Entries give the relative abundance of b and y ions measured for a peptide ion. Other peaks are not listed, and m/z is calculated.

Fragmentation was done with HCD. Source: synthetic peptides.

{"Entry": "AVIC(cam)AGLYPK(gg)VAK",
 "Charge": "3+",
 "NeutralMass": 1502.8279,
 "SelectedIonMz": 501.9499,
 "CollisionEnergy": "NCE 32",
 "data": [[147.113,0.140,"y1"],[171.113,0.170,"b2"],[218.150,0.060,"y2"],[284.197,0.030,"b3"],[317.218,0.070,"y3"],[328.708,0.260,"y5^2"],[410.240,0.070,"y6^2"],[444.228,0.040,"b4"],[515.265,0.070,"b5"],[559.356,0.120,"y4"],[572.286,0.160,"b6"],[594.316,0.040,"b10^2"],[610.826,0.050,"y10^2"],[656.409,1.000,"y5"],[685.370,0.070,"b7"],[819.472,0.270,"y6"],[932.556,0.050,"y7"],[989.578,0.200,"y8"],[1060.615,0.220,"y9"],[1220.646,0.040,"y10"]]}

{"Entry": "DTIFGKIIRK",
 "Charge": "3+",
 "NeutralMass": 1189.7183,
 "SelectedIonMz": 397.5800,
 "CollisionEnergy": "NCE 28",
 "data": [[147.113,0.010,"y1"],[217.082,0.130,"b2"],[265.195,0.020,"y4^2"],[303.214,0.030,"y2"],[329.242,0.060,"y5^2"],[357.753,0.230,"y6^2"],[416.298,0.140,"y3"],[431.287,1.000,"y7^2"],[487.829,0.530,"y8^2"],[529.382,0.210,"y4"],[538.353,0.070,"y9^2"],[657.477,0.040,"y5"],[714.498,0.230,"y6"],[861.567,0.070,"y7"]]}

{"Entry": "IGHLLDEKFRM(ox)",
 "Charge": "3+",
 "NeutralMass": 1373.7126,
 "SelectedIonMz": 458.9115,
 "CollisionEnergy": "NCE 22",
 "data": [[166.053,0.020,"y1"],[171.113,0.050,"b2"],[299.163,0.050,"y4^2"],[308.172,0.100,"b3"],[322.154,0.020,"y2"],[363.684,1.000,"y5^2"],[453.756,0.020,"b8^2"],[469.223,0.110,"y3"],[477.739,0.060,"y7^2"],[534.281,0.130,"y8^2"],[602.811,0.100,"y9^2"],[605.341,0.010,"b10^2"],[631.322,0.310,"y10^2"],[649.367,0.290,"b6"],[778.409,0.020,"b7"]]}

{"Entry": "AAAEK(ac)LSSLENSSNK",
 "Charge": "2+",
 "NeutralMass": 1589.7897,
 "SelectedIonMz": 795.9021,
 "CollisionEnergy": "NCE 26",
 "data": [[143.081,0.050,"b2"],[147.113,0.020,"y1"],[214.119,0.090,"b3"],[261.156,0.050,"y2"],[343.161,0.100,"b4"],[348.188,0.070,"y3"],[435.220,0.080,"y4"],[513.267,0.260,"b5"],[549.263,0.130,"y5"],[624.825,0.090,"y11^2"],[626.351,0.250,"b6"],[678.305,0.210,"y6"],[689.346,0.050,"y12^2"],[713.383,0.060,"b7"],[724.865,0.090,"y13^2"],[760.384,0.020,"y14^2"],[791.389,0.140,"y7"],[800.415,0.020,"b8"],[878.421,0.320,"y8"],[913.499,0.010,"b9"],[965.453,1.000,"y9"],[1042.542,0.030,"b10"],[1078.537,0.640,"y10"],[1156.584,0.020,"b11"],[1248.643,0.250,"y11"],[1377.686,0.070,"y12"],[1448.723,0.040,"y13"]]}

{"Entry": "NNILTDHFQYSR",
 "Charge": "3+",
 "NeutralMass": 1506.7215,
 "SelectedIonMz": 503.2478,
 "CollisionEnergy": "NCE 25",
 "data": [[229.093,0.280,"b2"],[342.177,0.110,"b3"],[419.204,0.080,"y6^2"],[425.214,0.040,"y3"],[476.717,0.100,"y7^2"],[527.241,0.510,"y8^2"],[553.273,0.050,"y4"],[583.783,1.000,"y9^2"],[640.325,0.450,"y10^2"],[697.347,0.080,"y11^2"],[700.341,0.060,"y5"],[837.400,0.020,"y6"],[952.427,0.010,"y7"],[1053.475,0.020,"y8"]]}

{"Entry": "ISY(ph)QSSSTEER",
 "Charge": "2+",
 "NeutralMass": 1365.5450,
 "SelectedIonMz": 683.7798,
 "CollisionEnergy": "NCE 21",
 "data": [[175.119,0.150,"y1"],[201.123,0.360,"b2"],[304.162,0.230,"y2"],[433.204,0.160,"y3"],[444.153,0.310,"b3"],[534.252,0.220,"y4"],[572.212,0.550,"b4"],[583.722,0.480,"y9^2"],[621.284,0.420,"y5"],[627.238,1.000,"y10^2"],[659.244,0.230,"b5"],[708.316,0.560,"y6"],[746.276,0.100,"b6"],[795.348,0.790,"y7"],[833.308,0.030,"b7"],[923.406,0.330,"y8"],[934.355,0.030,"b8"],[1063.398,0.070,"b9"],[1166.436,0.370,"y9"],[1192.441,0.070,"b10"],[1253.468,0.130,"y10"]]}

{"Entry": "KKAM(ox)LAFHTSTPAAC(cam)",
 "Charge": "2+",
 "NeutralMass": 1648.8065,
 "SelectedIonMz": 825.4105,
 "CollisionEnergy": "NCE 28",
 "data": [[179.048,0.230,"y1"],[250.086,0.270,"y2"],[257.197,0.080,"b2"],[321.123,0.050,"y3"],[328.234,0.040,"b3"],[418.175,1.000,"y4"],[475.270,0.020,"b4"],[519.223,0.100,"y5"],[522.787,0.040,"b9^2"],[566.303,0.030,"b10^2"],[588.354,0.040,"b5"],[606.255,0.010,"y6"],[616.826,0.150,"b11^2"],[659.391,0.070,"b6"],[665.353,0.040,"b12^2"],[700.871,0.360,"b13^2"],[707.303,0.030,"y7"],[736.390,0.540,"b14^2"],[761.363,0.080,"y14^2"],[806.459,0.070,"b7"],[844.362,0.100,"y8"],[943.518,0.090,"b8"],[991.430,0.060,"y9"],[1044.566,0.050,"b9"],[1062.467,0.040,"y10"],[1131.598,0.070,"b10"],[1175.551,0.020,"y11"],[1232.646,0.280,"b11"],[1322.587,0.020,"y12"],[1393.624,0.050,"y13"],[1400.735,0.020,"b13"],[1471.773,0.030,"b14"]]}

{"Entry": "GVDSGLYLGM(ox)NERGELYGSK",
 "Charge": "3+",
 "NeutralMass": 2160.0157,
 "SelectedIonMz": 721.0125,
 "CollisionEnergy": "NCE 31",
 "data": [[147.113,0.372,"y1"],[157.097,0.776,"b2"],[234.145,0.319,"y2"],[272.124,0.372,"b3"],[291.166,0.649,"y3"],[359.156,0.074,"b4"],[416.178,0.064,"b5"],[454.230,0.415,"y4"],[455.243,0.106,"y8^2"],[529.262,0.064,"b6"],[567.314,0.202,"y5"],[576.786,0.064,"y10^2"],[650.304,0.096,"y11^2"],[678.814,0.691,"y12^2"],[692.325,0.085,"b7"],[735.356,0.745,"y13^2"],[753.378,0.085,"y7"],[805.409,0.064,"b8"],[816.888,1.000,"y14^2"],[873.430,0.255,"y15^2"],[901.941,0.394,"y16^2"],[909.479,0.128,"y8"],[945.457,0.426,"y17^2"],[1002.970,0.468,"y18^2"],[1038.521,0.074,"y9"],[1052.504,0.043,"y19^2"],[1152.564,0.138,"y10"],[1299.600,0.043,"y11"],[1356.621,0.213,"y12"],[1469.705,0.074,"y13"]]}

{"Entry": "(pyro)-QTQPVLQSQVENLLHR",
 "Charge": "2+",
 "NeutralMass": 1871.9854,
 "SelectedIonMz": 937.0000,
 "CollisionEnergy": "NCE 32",
 "data": [[175.119,0.620,"y1"],[213.087,0.050,"b2"],[312.178,0.670,"y2"],[341.146,0.790,"b3"],[425.262,0.310,"y3"],[438.198,0.450,"b4"],[537.267,0.900,"b5"],[538.346,0.090,"y4"],[548.299,0.040,"y9^2"],[650.351,0.150,"b6"],[652.389,0.260,"y5"],[668.870,0.200,"y11^2"],[766.931,0.420,"y13^2"],[781.432,0.390,"y6"],[865.441,0.040,"b8"],[880.500,0.310,"y7"],[1008.559,0.310,"y8"],[1092.568,0.040,"b10"],[1095.591,1.000,"y9"],[1223.649,0.820,"y10"],[1335.654,0.040,"b12"],[1336.733,0.730,"y11"],[1435.802,0.080,"y12"],[1448.738,0.100,"b13"],[1532.854,0.160,"y13"]]}

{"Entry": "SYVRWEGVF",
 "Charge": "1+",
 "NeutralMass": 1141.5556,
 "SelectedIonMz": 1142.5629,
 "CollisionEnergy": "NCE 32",
 "data": [[251.103,0.280,"b2"],[350.171,0.160,"b3"],[506.272,0.710,"b4"],[692.352,0.120,"b5"],[793.399,0.340,"y6"],[821.394,1.000,"b6"],[878.416,0.120,"b7"],[977.484,0.480,"b8"]]}

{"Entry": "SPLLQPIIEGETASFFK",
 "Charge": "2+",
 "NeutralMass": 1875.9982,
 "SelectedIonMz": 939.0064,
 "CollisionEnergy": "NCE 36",
 "data": [[147.113,0.080,"y1"],[185.092,0.390,"b2"],[294.181,0.160,"y2"],[298.176,1.000,"b3"],[411.260,0.300,"b4"],[441.250,0.100,"y3"],[528.282,0.180,"y4"],[539.319,0.110,"b5"],[599.319,0.120,"y5"],[621.324,0.020,"y11^2"],[669.851,0.020,"y12^2"],[700.366,0.200,"y6"],[829.409,0.040,"y7"],[886.430,0.200,"y8"],[1015.473,0.140,"y9"],[1128.557,0.140,"y10"],[1241.641,0.050,"y11"],[1338.694,0.450,"y12"]]}